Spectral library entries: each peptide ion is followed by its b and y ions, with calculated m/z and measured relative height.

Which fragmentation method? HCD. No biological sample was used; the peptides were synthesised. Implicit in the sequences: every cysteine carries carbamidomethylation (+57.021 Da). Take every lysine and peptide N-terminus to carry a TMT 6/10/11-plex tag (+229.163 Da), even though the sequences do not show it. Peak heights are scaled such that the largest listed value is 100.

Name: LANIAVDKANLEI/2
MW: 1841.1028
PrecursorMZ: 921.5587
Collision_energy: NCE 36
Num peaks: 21
261.145 1 y2
343.254 78 b1
414.291 55 b2
528.334 81 b3
641.418 49 b4
642.408 47 b8^2+
677.927 32 b9^2+
712.456 48 b5
734.948 100 b10^2+
791.490 49 b11^2+
811.524 24 b6
856.011 69 b12^2+
916.567 50 y6
926.551 50 b7
1031.593 19 y7
1130.662 14 y8
1201.699 26 y9
1283.809 2 b8
1314.783 8 y10
1428.826 7 y11
1499.863 8 y12

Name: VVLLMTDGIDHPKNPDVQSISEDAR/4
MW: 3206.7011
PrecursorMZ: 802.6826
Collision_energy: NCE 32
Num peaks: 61
175.119 6 y1
246.156 87 y2
329.239 9 b1
361.183 5 y3
428.307 8 b2
490.226 3 y4
541.391 20 b3
577.258 14 y5
595.650 2 y14^3+
608.794 4 y11^2+
626.702 8 b13^3+
641.336 19 y15^3+
654.475 34 b4
664.717 26 b14^3+
679.678 6 y16^3+
690.342 7 y6
697.068 4 b15^3+
712.394 25 b11^2+
717.373 2 y17^3+
735.410 55 b16^3+
736.380 31 y18^3+
760.921 2 b12^2+
768.433 20 b17^3+
774.722 2 y19^3+
777.374 23 y7
785.516 18 b5
808.405 4 y20^3+
811.119 23 b18^3+
840.130 11 b19^3+
844.444 9 y13^2+
852.085 3 y21^3+
877.824 5 b20^3+
886.563 4 b6
889.780 2 y22^3+
892.971 100 y14^2+
905.432 16 y8
906.835 2 b21^3+
927.474 2 y23^3+
939.550 2 b13^2+
949.849 2 b22^3+
960.497 3 y24^3+
961.500 20 y15^2+
988.191 49 b23^3+
996.571 7 b14^2+
1001.590 21 b7
1004.501 23 y9
1011.870 3 b24^3+
1019.014 16 y16^2+
1058.612 15 b8
1075.556 2 y17^2+
1102.611 4 b16^2+
1104.066 7 y18^2+
1119.528 3 y10
1152.145 3 b17^2+
1161.580 7 y19^2+
1171.696 5 b9
1212.104 7 y20^2+
1216.580 13 y11
1277.624 3 y21^2+
1286.723 23 b10
1330.623 4 y12

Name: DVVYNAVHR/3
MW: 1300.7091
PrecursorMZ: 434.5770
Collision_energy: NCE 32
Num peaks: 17
156.593 3 y2^2+
175.119 34 y1
206.127 3 y3^2+
241.645 2 y4^2+
298.667 1 y5^2+
312.178 22 y2
345.197 19 b1
380.198 2 y6^2+
411.246 26 y3
444.266 76 b2
482.283 30 y4
543.334 100 b3
596.326 44 y5
706.397 27 b4
759.390 18 y6
820.440 12 b5
891.477 5 b6

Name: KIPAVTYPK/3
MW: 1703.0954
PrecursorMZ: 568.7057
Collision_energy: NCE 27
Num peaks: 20
237.168 15 y2^2+
294.218 8 b1^2+
318.700 5 y3^2+
350.760 69 b2^2+
376.276 11 y1
399.286 3 b3^2+
434.805 35 b4^2+
473.328 100 y2
484.339 63 b5^2+
502.803 7 y7^2+
534.863 67 b6^2+
587.428 4 b1
616.394 78 b7^2+
636.392 23 y3
700.512 8 b2
737.440 26 y4
836.508 7 y5
967.670 3 b5
1004.598 18 y7
1231.781 3 b7

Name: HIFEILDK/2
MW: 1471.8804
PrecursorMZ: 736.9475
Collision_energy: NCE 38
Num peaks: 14
367.229 100 b1
376.276 95 y1
480.313 44 b2
491.303 23 y2
604.387 26 y3
627.382 15 b3
717.471 17 y4
756.424 31 b4
846.513 11 y5
869.508 13 b5
982.592 6 b6
993.582 28 y6
1097.619 11 b7
1106.666 16 y7

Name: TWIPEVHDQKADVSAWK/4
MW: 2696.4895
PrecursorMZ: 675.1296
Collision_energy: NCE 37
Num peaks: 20
331.218 35 b1
376.276 69 y1
517.297 84 b2
546.806 4 b7^2+
562.355 31 y2
627.009 6 b12^3+
630.381 100 b3
633.392 15 y3
681.911 4 y8^2+
720.424 25 y4
727.434 6 b4
745.940 15 y9^2+
803.454 18 y10^2+
819.493 20 y5
856.477 60 b5
871.983 10 y11^2+
934.520 11 y6
955.545 15 b6
1005.557 10 y7
1034.565 7 y14^2+